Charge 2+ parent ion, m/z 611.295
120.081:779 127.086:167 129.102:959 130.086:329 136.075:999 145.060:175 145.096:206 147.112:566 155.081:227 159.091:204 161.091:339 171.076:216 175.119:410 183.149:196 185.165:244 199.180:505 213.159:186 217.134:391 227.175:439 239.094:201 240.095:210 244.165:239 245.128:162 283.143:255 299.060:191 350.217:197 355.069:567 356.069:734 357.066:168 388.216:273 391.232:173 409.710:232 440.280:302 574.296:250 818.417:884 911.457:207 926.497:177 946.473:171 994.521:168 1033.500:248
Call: TSSGAPFWSGPK (confident, 99%)
Elemental formula: C56H80N14O17 | Theoretical neutral mass: 1220.5826 Da | Matched intensity: 42% | Backbone bonds with an ion: 7 of 11 | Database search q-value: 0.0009 | From protein: Ubiquitin-like modifier-activating enzyme 1 (Uba1, Q02053) | Organism: Mus musculus | Precursor neutral mass: 1220.575 Da | Residues whose order the peaks leave open: T1-S2, G4-A5, P6-F7, S9-G10
Identified fragments:
* 147.11 = y1
* 244.17 = y2
* 388.22 = y4
* 574.30 = y5
* 818.42 = y7
* 409.71 = y7^2+
* 946.47 = y9
* 1033.50 = y10
* 129.10 = y1-H2O
* 130.09 = y1-NH3
* 171.08 = b2-H2O
* 161.09 = a2
* 120.08 = imm. F
* 159.09 = imm. W

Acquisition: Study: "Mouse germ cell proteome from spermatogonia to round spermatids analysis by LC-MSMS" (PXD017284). Sample organism: Mus musculus. Protease: trypsin. The mass spectrometer used was Q Exactive HF, with HCD as the fragmentation method.